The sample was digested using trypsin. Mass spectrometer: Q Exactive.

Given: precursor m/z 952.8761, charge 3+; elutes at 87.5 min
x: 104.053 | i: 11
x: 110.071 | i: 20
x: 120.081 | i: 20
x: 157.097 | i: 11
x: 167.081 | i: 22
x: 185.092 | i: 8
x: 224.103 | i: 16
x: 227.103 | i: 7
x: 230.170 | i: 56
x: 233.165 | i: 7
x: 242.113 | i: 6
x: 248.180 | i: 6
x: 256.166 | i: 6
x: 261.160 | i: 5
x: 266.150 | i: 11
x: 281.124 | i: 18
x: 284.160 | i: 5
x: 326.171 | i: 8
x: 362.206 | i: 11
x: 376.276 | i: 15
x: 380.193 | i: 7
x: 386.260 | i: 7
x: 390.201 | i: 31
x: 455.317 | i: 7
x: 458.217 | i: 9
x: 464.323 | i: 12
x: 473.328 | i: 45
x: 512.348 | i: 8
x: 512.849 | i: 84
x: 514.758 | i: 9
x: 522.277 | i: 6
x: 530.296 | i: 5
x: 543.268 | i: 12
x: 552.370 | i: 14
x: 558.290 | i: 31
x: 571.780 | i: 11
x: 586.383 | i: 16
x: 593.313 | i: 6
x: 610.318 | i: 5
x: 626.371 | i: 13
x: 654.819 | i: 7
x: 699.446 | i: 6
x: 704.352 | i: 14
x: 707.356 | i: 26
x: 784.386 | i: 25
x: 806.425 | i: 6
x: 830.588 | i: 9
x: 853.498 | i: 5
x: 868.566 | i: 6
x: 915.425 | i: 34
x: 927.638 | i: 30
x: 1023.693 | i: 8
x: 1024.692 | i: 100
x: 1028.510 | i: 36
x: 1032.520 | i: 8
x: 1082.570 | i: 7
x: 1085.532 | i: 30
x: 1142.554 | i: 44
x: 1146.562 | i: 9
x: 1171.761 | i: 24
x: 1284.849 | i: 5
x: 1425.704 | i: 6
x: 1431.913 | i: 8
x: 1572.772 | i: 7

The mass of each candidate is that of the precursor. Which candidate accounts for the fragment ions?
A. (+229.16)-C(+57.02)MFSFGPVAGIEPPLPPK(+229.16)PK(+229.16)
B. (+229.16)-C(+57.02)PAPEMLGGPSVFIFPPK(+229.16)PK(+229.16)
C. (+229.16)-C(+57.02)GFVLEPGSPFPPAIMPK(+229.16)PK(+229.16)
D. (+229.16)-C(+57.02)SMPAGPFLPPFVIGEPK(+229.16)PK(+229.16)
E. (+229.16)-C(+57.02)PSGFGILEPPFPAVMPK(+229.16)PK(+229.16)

Candidate B.

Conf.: almost certain
Peak labels:
m/z 1024.692: y5
m/z 512.849: y5++
m/z 230.170: whole tag
m/z 473.328: y2
m/z 1142.554: b9
m/z 1028.510: b7
m/z 915.425: b6
m/z 390.201: b1
m/z 558.290: b3
m/z 1085.532: b8
m/z 927.638: y4
m/z 784.386: b5
m/z 1171.761: y6
m/z 167.081: internal-PS-H2O
m/z 120.081: F immonium
m/z 586.383: y6++
m/z 224.103: internal-GPS-H2O
m/z 376.276: y1
m/z 552.370: internal-PPK(+229.16)
m/z 464.323: y4++
m/z 104.053: M immonium
m/z 266.150: internal-PAP
m/z 362.206: a1
m/z 157.097: internal-PS-CO
m/z 830.588: y3
m/z 185.092: internal-PS
m/z 1431.913: y8
m/z 455.317: y2-H2O
m/z 233.165: internal-FI-CO
m/z 1572.772: b13
m/z 227.103: internal-PE
m/z 242.113: internal-GPS
m/z 1425.704: b12
m/z 530.296: a3
m/z 284.160: internal-PSV
m/z 1284.849: y7
m/z 261.160: internal-FI
Looks chimeric with: (+229.16)-YEANPLDNIIFDHNDNISYK(+229.16), charge 3, m/z 951.82; its peaks: b2 522.277, b3 593.313, y3 626.371, b4 707.356, y5 853.498, b7 1032.520, y7 1082.570, b8 1146.562